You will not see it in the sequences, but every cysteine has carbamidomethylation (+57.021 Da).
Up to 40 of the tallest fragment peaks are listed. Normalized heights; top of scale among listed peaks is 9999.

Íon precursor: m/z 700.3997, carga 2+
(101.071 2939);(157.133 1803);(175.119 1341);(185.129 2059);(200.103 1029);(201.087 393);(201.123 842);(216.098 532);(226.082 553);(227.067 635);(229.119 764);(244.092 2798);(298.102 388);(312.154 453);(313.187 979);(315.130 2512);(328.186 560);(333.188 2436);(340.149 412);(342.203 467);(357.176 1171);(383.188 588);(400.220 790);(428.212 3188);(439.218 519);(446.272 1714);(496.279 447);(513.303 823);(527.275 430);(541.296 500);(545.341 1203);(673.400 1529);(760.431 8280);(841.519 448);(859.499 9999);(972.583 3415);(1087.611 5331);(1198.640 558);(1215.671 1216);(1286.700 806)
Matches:
* IAQDIVSQVLGTR, 99%
Molecular formula: C60H106N18O20 | Calculated monoisotopic mass: 1398.7831 Da | Mass error: +1.3 ppm | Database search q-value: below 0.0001 | Stretches of unproven order: G11-T12
Peak identities: 175.12 -> y1, 333.19 -> y3, 446.27 -> y4, 545.34 -> y5, 673.40 -> y6, 760.43 -> y7, 859.50 -> y8, 972.58 -> y9, 1087.61 -> y10, 1215.67 -> y11, 1286.70 -> y12, 185.13 -> b2, 313.19 -> b3, 428.21 -> b4, 541.30 -> b5, 1198.64 -> y11-NH3, 157.13 -> a2, 400.22 -> a4, 513.30 -> a5, 200.10 -> internal-AQ, 201.12 -> internal-DI-CO, 216.10 -> internal-SQ, 229.12 -> internal-DI, 244.09 -> internal-QD, 315.13 -> internal-AQD, 328.19 -> internal-DIV, 357.18 -> internal-QDI, 101.07 -> imm(Q)

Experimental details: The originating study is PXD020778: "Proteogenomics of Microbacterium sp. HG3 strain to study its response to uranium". Sample from Microbacterium sp. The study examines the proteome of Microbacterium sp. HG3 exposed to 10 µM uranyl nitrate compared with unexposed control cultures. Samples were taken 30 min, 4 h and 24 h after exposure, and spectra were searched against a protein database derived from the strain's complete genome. The sample: strain: HG3. Protease used: trypsin. The spectra were recorded on Q Exactive HF.